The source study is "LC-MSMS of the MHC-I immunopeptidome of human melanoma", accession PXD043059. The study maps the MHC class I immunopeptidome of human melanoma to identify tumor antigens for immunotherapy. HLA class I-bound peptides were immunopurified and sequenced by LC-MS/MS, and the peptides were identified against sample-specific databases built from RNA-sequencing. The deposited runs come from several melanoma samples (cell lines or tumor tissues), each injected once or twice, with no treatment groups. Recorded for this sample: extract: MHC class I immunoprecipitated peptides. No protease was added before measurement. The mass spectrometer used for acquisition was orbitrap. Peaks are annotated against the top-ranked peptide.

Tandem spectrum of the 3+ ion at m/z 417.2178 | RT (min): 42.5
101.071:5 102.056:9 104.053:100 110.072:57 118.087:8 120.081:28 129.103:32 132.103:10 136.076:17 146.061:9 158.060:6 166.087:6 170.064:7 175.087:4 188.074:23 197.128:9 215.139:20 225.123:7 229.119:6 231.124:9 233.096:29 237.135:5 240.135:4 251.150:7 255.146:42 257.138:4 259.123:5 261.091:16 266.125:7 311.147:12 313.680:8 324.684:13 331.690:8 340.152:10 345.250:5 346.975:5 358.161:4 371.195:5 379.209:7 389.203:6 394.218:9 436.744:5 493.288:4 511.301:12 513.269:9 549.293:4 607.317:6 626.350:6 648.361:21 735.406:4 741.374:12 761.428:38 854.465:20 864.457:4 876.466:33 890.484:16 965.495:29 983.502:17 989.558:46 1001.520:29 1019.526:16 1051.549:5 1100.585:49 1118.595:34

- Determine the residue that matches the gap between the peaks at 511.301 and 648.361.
  Delta = 137.060; match: histidine (H) (residue mass 137.059).

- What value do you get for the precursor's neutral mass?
  With 1.00728 as the proton mass, (m/z − 1.00728) × 3 = 1248.632 Da.

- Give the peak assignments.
  y1 118.087, y2 255.146, y4 511.301, y5 648.361, y5^2 324.684, y7 876.466, y8 989.558, y9 1118.595, b2 261.091, y2-H2O 237.135, y4-H2O 493.288, y9-H2O 1100.585, a2 233.096, int(LD) 229.119, int(LH) 251.150, int(HQ) 266.125, int(ELD-H2O) 340.152, int(ELD) 358.161, int(LHQ) 379.209, imm. Q 101.071, imm. E 102.056, imm. M 104.053, imm. H 110.072

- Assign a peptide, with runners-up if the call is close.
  {"MELDLHQKHV": "99%"}

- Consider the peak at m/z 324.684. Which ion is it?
  That peak, m/z 324.684, is y5^2: the last 5 residues (HQKHV), charge 2+.

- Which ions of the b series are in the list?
  b2.